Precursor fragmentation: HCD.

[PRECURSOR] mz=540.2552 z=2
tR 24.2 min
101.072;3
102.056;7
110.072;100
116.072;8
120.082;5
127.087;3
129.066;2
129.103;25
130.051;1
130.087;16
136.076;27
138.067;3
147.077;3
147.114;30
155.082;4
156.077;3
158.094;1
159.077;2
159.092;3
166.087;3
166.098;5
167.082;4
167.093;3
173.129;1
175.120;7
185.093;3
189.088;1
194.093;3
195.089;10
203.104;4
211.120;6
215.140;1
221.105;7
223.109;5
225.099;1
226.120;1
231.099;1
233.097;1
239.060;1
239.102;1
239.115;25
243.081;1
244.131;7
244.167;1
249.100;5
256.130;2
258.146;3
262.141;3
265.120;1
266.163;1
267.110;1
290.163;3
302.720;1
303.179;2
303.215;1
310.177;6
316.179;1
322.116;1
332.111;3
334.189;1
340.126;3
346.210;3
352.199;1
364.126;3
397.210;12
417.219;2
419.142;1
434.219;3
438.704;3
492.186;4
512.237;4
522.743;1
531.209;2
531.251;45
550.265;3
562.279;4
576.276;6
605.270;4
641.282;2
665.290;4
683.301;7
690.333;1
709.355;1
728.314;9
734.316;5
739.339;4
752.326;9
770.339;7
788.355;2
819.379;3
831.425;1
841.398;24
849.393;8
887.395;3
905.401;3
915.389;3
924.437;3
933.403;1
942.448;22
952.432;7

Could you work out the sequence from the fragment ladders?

Precursor m/z 540.2552, charge 2+, neutral mass 1078.496 Da.

With water plus a proton (19.018) as the starting point, the y ladder from the C-terminus reads:
y1 147.114: +128.096 = K
y2 310.177: +163.063 = Y
y3 397.210: +87.033 = S
y4 512.237: +115.027 = D
y5 641.282: +129.045 = E
y6 728.314: +87.032 = S
y7 841.398: +113.084 = L/I
y8 942.448: +101.050 = T
Between the last y ion and the whole peptide (MH+): 137.06 = H

Reading the b ions from the N-terminus, with a proton (1.007) as the start:
b2 239.115: +238.108 = maybe H + T; order not shown
b3 352.199: +113.084 = L/I
b(n) 683.301: +331.102 = an unassigned stretch
b(n) 770.339: +87.038 = S
b(n) 933.403: +163.064 = Y
Delta mass, final b ion to full peptide (MH+ minus water): 128.09 = K

The matched sequence, HTLSEDSYK, has a theoretical mass of 1078.493 Da. The steps do not tell L from I, so the letters chosen there are not shown by the ladders.

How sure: confident
Explained peaks: y1 147.114 | y2 310.177 | y3 397.210 | y4 512.237 | y5 641.282 | y6 728.314 | y7 841.398 | y8 942.448 | b2 239.115 | b3 352.199 | b6 683.301 | b7 770.339 | b8 933.403 | y1-H2O 129.103 | y1-NH3 130.087 | y8-H2O 924.437 | b2-H2O 221.105 | b3-H2O 334.189 | b5-H2O 550.265 | b6-H2O 665.290 | b7-H2O 752.326 | b8-H2O 915.389 | a2 211.120 | a8 905.401 | prec-H2O²⁺ 531.251 | int(TL) 215.140 | int(SED) 332.111 | int(SEDS) 419.142 | Imm-E 102.056 | Imm-H 110.072 | Imm-Y 136.076